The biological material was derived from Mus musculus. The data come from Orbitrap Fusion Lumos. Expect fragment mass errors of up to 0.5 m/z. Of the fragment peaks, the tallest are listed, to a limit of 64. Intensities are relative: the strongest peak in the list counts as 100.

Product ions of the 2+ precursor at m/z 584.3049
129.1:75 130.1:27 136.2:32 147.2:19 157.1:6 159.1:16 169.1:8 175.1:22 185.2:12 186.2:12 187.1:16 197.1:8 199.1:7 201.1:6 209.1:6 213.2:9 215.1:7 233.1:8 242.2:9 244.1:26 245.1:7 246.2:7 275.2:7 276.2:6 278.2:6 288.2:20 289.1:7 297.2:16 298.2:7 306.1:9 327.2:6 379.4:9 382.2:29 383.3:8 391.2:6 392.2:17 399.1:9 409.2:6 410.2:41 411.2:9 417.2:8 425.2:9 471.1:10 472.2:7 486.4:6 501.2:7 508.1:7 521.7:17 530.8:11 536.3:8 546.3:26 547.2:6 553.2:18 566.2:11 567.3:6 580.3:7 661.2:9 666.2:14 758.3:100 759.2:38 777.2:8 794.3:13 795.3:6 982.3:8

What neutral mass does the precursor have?
Using (m/z − 1.00728) × 2, the mass is 1166.595 Da.

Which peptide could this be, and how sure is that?
[Ammonia-loss]-QGKIPDEELR
Probability correct: 99%

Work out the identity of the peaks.
157.1 [y1-H2O] | 169.1 [b2] | 175.1 [y1] | 288.2 [y2] | 297.2 [b3] | 382.2 [a4] | 392.2 [b4-H2O] | 399.1 [y3-H2O] | 410.2 [b4] | 411.2 [b4 13C] | 417.2 [y3] | 546.3 [y4] | 547.2 [y4 13C] | 661.2 [y5] | 758.3 [y6] | 759.2 [y6 13C]

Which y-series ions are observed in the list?
y1, y2, y3, y4, y5 and y6.

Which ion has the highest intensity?
At m/z 758.3: y6, corresponding to the last 6 residues (PDEELR), charge 1+.